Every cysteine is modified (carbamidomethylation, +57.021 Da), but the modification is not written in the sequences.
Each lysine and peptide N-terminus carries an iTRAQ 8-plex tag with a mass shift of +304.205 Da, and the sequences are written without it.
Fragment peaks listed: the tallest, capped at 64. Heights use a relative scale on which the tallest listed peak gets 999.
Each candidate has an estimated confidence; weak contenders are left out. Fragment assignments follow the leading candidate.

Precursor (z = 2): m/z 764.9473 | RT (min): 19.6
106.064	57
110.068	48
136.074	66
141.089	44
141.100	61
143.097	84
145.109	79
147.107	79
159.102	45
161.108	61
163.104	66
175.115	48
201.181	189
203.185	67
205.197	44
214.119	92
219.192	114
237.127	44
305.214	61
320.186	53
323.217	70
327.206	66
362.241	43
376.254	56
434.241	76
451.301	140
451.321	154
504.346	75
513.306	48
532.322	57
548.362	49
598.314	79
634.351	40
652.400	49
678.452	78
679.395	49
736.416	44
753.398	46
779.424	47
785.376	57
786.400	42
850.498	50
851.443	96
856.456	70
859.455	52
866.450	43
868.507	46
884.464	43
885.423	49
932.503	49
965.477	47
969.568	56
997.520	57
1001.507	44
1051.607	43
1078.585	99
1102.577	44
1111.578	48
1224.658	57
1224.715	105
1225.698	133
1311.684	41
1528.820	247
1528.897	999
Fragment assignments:
305.21 intact tag
362.24 b1
451.32 y1
504.35 a3
678.45 y3
679.40 b4
736.42 b5
850.50 y5
851.44 b6
1078.59 b8
1528.90 p
Suggested sequence: GGLFGDNIK
Match confidence: 0.90
Elemental formula: C55[13C]14H113N17[15N]2O19
Precursor error: -4.6 ppm
Share of listed intensity explained: 33%
Cleavages seen: 5 of 8
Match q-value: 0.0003

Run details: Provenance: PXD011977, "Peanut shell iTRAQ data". The biological material was derived from Arachis hypogaea. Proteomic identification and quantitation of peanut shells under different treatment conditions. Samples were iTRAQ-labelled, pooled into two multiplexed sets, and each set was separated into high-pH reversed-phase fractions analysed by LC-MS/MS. The protein sample was treated with trypsin for digestion. Spectra were acquired on TripleTOF 5600.